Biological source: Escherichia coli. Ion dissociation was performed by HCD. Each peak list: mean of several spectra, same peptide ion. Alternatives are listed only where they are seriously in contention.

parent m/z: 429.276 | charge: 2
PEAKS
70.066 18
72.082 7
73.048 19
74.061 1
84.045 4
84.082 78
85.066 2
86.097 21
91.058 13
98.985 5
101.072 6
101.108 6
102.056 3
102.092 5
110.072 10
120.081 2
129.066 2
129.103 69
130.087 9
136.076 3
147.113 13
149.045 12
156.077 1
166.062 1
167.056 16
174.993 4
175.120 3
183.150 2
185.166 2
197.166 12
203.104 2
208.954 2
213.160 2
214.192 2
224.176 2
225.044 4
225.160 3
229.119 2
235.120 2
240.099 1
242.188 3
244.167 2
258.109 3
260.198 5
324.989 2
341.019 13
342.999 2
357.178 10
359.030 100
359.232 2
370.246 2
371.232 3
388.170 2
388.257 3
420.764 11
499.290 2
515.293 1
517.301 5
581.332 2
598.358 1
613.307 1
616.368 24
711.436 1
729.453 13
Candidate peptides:
* KIVEQIK (99%)
Modifications: none; Calculated monoisotopic mass: 856.5382 Da; Intensity explained: 53%; Order not shown by the fragments: none
Interpreted peaks: {"y1+": 147.113, "y2+": 260.198, "y3+": 388.257, "y4+": 517.301, "y5+": 616.368, "y6+": 729.453, "b2+": 242.188, "b5+": 598.358, "b6+": 711.436, "y1-H2O+": 129.103, "y1-NH3+": 130.087, "y3-H2O+": 370.246, "y3-NH3+": 371.232, "y4-H2O+": 499.290, "b2-H2O+": 224.176, "b2-NH3+": 225.160, "b5-NH3+": 581.332, "a1+": 101.108, "a2+": 214.192, "precursor-NH3++": 420.764, "VEQ internal": 357.178, "V immonium": 72.082, "E-H2O immonium": 84.045, "K-NH3 immonium": 84.082, "L/I immonium": 86.097, "Q immonium": 101.072, "E immonium": 102.056}